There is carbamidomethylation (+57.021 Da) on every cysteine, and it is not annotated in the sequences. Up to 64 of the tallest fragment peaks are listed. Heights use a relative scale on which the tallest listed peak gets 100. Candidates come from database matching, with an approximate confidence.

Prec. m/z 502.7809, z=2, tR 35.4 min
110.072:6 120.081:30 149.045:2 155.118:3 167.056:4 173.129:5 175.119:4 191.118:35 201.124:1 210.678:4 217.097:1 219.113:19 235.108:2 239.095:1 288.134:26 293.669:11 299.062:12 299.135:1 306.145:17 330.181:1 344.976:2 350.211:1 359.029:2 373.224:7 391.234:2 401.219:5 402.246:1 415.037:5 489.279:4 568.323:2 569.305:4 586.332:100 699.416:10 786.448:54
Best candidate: AFSLPSNLR
Confidence: high
Chemical formula: C45H73N13O13
Calculated mass: 1003.5451 Da
Intensity explained: 87%
Organism: Homo sapiens
Observed mass: 1003.547 Da
Interpreted peaks:
- y1, 175.119
- y3, 402.246
- y4, 489.279
- y5, 586.332
- y5^2, 293.669
- y6, 699.416
- y6^2, 350.211
- y7, 786.448
- b2, 219.113
- b3, 306.145
- y5-H2O, 568.323
- y5-NH3, 569.305
- b3-H2O, 288.134
- b4-H2O, 401.219
- a2, 191.118
- internal SL-CO, 173.129
- internal SL, 201.124
- internal FS-H2O, 217.097
- internal FS, 235.108
- internal PSN, 299.135
- Imm-F, 120.081

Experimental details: Sample organism: Homo sapiens. Recorded for this sample: strain: U2OS; material: cells; method: Q Exactive HF; fraction: F6. Cleavage enzyme: trypsin. Fragmentation = HCD.